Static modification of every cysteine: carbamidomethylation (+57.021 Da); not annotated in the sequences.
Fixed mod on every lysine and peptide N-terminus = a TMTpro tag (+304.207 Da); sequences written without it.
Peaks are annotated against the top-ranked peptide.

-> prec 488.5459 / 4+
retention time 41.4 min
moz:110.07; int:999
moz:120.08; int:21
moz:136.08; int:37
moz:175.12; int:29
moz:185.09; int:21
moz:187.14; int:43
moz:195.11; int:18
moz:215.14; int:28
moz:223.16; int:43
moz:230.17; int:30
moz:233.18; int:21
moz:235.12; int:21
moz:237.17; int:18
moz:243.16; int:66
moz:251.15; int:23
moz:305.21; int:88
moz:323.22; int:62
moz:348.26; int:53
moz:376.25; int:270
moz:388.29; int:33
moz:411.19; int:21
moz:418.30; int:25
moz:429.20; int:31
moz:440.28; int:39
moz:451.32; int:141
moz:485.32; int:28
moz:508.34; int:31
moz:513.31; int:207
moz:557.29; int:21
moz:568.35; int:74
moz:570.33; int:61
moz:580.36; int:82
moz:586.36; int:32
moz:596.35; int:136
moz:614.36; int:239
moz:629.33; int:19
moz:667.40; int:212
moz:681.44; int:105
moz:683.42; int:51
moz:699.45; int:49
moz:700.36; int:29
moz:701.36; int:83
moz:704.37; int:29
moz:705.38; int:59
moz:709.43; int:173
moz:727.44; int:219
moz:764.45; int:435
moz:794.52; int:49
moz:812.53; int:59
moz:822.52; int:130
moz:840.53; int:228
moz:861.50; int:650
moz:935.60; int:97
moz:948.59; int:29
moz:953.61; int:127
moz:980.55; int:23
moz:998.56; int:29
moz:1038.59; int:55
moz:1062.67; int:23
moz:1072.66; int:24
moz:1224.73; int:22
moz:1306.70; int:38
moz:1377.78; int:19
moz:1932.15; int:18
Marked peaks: 110.07: imm. H; 185.09: int(PS); 187.14: int(TL-CO); 195.11: int(PP); 215.14: int(TL); 223.16: int(LH-CO); 235.12: int(HP); 251.15: int(LH); 305.21: whole tag; 348.26: a1; 376.25: b1; 411.19: int(PPSE); 451.32: y1; 485.32: a2; 513.31: b2; 580.36: y2; 586.36: a3; 596.35: b3-H2O; 614.36: b3; 667.40: y3; 699.45: a4; 709.43: b4-H2O; 727.44: b4; 764.45: y4; 812.53: a5; 822.52: b5-H2O; 840.53: b5; 861.50: y5; 935.60: b6-H2O; 953.61: b6; 980.55: y6-H2O; 998.56: y6; 1072.66: b7-H2O; 1224.73: y8
Call: AHTLILHPPSEK (very high, 99%)
Modifications: only the fixed ones
Formula: C77[13C]14H149N19[15N]4O23
Monoisotopic mass: 1950.1548 Da
Precursor mass error: -0.1 ppm
Organism: Rattus norvegicus

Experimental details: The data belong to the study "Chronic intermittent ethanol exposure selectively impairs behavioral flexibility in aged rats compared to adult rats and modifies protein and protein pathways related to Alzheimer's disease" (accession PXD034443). Source organism: Rattus norvegicus. Conditions of this sample: material: hippocampus; time: aged (70 weeks old at start); tmt mix: ethanol gavage and water gavage rats; fraction: 12. Protease for the digest: trypsin. Instrument: Q Exactive HF.